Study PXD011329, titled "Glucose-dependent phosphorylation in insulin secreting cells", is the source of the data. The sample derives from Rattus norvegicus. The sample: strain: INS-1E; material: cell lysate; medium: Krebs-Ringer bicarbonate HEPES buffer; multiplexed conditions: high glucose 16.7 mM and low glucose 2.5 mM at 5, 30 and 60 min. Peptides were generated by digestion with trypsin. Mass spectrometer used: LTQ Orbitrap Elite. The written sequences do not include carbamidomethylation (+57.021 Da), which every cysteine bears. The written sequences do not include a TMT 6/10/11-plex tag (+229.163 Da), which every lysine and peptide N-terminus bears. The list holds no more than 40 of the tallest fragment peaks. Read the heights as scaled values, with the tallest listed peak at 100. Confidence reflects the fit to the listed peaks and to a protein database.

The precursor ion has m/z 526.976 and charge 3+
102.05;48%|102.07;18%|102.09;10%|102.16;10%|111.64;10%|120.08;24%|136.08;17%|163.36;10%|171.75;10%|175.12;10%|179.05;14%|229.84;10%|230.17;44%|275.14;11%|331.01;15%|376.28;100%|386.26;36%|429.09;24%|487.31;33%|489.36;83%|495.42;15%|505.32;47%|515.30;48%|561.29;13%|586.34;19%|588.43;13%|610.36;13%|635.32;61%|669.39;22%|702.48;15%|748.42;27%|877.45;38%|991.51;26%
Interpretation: FEELENVLK - confident
PTMs: only the fixed ones | Chemical formula: C67[13C]8H121N13[15N]2O21 | Bonds covered: 6 of 8 | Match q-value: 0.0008 | From protein: Kinectin 1 (Ktn1, A0A8I6A4W2) | Position in protein: 903-911 | Organism: Rattus norvegicus | Measured neutral mass: 1577.906 Da | Order taken from the database: F1-E3
Fragment ions: 376.28 y1; 489.36 y2; 588.43 y3; 702.48 y4; 635.32 b3; 748.42 b4; 877.45 b5; 991.51 b6; 102.05 imm. E; 120.08 imm. F; 230.17 tag ion